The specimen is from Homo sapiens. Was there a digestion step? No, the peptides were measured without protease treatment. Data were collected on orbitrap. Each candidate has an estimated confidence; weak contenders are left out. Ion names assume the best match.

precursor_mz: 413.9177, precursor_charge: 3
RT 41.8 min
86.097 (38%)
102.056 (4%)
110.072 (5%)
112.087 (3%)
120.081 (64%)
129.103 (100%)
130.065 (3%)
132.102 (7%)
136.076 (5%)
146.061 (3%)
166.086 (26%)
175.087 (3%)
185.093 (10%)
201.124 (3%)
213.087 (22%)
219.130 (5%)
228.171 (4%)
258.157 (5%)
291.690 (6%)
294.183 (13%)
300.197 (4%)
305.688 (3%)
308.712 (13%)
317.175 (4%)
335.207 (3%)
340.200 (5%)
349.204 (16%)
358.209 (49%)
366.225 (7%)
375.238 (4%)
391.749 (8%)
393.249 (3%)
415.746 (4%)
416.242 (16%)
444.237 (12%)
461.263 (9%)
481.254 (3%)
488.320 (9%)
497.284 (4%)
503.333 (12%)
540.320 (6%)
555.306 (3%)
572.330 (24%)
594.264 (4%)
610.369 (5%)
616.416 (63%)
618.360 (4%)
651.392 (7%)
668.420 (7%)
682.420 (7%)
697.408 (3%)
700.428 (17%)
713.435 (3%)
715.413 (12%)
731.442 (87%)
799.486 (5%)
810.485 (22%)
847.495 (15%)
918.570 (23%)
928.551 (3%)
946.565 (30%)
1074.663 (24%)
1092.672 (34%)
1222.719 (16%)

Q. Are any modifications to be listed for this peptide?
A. The answer is no.

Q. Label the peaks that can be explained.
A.
120.081,F immonium
946.565,b7+
166.086,y1+
572.330,b4+
1074.663,b8+
918.570,a7+
700.428,b5+
416.242,a3+
847.495,b6+
294.183,y2+
503.333,int. KKFV
444.237,b3+
668.420,y5+
651.392,y5-NH3+
682.420,b5-H2O+
540.320,y4+
258.157,b2+
375.238,y3-H2O+
555.306,b4-NH3+
112.087,R-NH3 immonium
393.249,y3+
928.551,b7-H2O+

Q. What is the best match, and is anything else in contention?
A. RTWKKFVKF 0.99